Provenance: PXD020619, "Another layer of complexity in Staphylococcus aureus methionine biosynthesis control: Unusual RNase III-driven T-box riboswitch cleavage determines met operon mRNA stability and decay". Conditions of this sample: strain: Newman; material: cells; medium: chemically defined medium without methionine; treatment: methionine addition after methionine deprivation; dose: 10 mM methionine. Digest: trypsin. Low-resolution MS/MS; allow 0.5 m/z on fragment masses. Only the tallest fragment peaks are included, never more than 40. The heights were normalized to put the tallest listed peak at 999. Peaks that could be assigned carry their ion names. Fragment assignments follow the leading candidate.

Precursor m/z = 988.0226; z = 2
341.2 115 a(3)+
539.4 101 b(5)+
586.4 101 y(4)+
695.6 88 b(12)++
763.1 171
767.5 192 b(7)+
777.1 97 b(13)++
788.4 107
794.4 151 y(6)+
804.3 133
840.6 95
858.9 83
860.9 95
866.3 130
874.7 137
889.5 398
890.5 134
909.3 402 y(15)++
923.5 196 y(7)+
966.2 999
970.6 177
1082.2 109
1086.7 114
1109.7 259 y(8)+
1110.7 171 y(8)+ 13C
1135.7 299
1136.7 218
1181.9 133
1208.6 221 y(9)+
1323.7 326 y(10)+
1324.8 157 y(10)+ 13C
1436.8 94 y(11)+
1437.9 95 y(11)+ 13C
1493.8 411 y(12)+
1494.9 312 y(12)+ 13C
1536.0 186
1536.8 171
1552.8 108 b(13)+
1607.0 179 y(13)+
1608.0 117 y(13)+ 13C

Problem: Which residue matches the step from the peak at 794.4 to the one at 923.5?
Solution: The gap equals 129.1 and corresponds to glutamate (E), which has a residue mass of 129.0.

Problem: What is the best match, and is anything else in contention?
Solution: [Carbamidomethyl]-TPILGLDVWEHAYYLK [85%]

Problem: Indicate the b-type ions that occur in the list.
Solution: b5, b7, b12 and b13.

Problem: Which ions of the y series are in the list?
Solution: y4, y6, y7, y8, y9, y10, y11, y12, y13 and y15.

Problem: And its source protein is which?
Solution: Superoxide dismutase [Mn/Fe] 1 (sodA, P0A0J1), residues 155 to 170.